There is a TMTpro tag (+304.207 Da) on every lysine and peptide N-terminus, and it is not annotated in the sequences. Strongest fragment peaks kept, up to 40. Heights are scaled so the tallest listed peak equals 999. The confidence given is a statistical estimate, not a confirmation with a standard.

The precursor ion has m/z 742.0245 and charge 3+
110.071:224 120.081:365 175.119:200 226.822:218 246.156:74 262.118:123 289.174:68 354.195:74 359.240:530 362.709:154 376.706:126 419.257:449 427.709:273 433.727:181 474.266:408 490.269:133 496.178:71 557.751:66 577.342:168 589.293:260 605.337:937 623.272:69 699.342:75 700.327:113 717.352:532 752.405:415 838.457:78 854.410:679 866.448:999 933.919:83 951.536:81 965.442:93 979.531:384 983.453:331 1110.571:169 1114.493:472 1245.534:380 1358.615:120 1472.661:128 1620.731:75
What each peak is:
| m/z | ion |
|---|---|
| 866.448 | b4 |
| 605.337 | b2 |
| 854.410 | y7 |
| 717.352 | y6 |
| 359.240 | y3 |
| 1114.493 | y9 |
| 419.257 | b1 |
| 752.405 | b3 |
| 474.266 | y4 |
| 979.531 | b5 |
| 1245.534 | y10 |
| 120.081 | immonium F |
| 983.453 | y8 |
| 427.709 | y7²⁺ |
| 589.293 | y5 |
| 110.071 | immonium H |
| 175.119 | y1 |
| 1110.571 | b6 |
| 577.342 | a2 |
| 1472.661 | y12 |
| 262.118 | FN internal |
| 1358.615 | y11 |
| 700.327 | y6-NH3 |
| 965.442 | y8-H2O |
| 951.536 | a5 |
| 838.457 | a4 |
| 699.342 | y6-H2O |
| 246.156 | y2 |
| 496.178 | HQDD internal |
| 623.272 | y10²⁺ |
| 557.751 | y9²⁺ |
What it could be: {"NWFNLMMEHQDDLAR": "99%"}
Chemical formula: C91[13C]7H147N25[15N]2O28S2
Monoisotopic mass: 2223.0526 Da
Precursor error: -0.4 ppm
Observed mass: 2223.052 Da

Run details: Proteins were cut into peptides with trypsin. Instrument used: Orbitrap Fusion Lumos.